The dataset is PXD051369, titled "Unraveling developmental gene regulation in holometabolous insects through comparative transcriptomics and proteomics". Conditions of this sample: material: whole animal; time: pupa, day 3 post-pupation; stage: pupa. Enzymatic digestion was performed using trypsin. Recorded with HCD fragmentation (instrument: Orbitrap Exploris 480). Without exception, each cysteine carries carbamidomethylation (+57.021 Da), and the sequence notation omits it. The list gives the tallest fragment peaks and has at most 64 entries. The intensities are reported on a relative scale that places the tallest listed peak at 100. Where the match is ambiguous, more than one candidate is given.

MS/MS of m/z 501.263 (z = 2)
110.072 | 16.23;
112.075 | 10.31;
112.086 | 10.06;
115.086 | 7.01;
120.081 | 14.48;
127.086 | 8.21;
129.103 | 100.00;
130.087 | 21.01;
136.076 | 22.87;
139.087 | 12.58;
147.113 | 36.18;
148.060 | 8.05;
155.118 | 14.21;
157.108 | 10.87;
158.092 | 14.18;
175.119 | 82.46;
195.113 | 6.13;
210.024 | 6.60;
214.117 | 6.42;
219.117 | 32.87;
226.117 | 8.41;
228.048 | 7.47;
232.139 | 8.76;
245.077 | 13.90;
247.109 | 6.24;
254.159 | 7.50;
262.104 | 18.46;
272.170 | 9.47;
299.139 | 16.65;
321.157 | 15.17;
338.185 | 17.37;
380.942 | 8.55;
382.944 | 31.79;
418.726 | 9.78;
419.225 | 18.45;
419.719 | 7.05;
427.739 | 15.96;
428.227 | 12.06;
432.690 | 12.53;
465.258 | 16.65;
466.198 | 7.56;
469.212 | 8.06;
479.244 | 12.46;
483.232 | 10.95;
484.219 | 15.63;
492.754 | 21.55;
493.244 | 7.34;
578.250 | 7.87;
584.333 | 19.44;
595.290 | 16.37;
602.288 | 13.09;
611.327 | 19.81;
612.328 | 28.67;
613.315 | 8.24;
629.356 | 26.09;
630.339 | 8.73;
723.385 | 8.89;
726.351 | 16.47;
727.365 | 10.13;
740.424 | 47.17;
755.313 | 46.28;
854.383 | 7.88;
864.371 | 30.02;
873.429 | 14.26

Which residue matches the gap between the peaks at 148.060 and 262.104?
Gap 114.044: asparagine (N), residue mass 114.043.

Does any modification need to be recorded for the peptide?
None to report.

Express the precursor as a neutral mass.
Mass (neutral) 1000.511 Da, computed as (m/z − 1.00728) × 2.

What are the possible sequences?
1) RPPNFKNE (strong, 95%)

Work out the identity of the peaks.
b6	740.424
b5	612.328
p-NH3^2	492.754
a5	584.333
y2	262.104
b7-NH3^2	419.225
b4	465.258
b7^2	427.739
imm F	120.081
y2-NH3	245.077
imm R-NH3	112.086
b7-H2O^2	418.726
b6-NH3	723.385
y1	148.060
b2	254.159

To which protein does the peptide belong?
Probable enoyl-CoA hydratase, mitochondrial (101745599, A0A8R2QYV5), residues 289 to 296.

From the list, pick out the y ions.
y1 and y2.

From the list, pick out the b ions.
b2, b4, b5, b6 and b7.